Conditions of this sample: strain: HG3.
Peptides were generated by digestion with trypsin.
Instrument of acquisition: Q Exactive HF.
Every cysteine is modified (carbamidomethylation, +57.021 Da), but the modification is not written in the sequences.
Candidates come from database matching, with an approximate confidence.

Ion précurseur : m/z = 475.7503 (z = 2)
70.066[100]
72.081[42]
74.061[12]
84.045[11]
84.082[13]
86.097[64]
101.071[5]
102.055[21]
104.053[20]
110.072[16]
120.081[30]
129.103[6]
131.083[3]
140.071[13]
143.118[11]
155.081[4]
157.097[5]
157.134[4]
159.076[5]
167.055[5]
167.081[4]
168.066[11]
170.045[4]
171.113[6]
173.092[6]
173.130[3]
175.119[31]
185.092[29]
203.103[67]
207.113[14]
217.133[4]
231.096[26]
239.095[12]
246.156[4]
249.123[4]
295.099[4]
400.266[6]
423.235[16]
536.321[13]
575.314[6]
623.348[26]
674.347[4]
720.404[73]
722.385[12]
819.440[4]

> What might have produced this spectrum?
1) TEPSIFTR - 99%

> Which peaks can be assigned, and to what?
70.066: immonium P | 74.061: a1 | 84.045: immonium E-H2O | 86.097: immonium L/I | 102.055: immonium E | 120.081: immonium F | 157.097: internal PS-CO | 167.081: internal PS-H2O | 175.119: y1 | 185.092: internal PS | 203.103: a2 | 231.096: b2 | 249.123: internal FT | 423.235: y3 | 536.321: y4 | 623.348: y5 | 720.404: y6

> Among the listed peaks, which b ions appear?
b2.

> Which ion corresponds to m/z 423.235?
The peak at m/z 423.235 is y3: the last 3 residues (FTR), charge 1+.

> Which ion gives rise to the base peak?
mz=70.066; ion=immonium P; description=the immonium ion of proline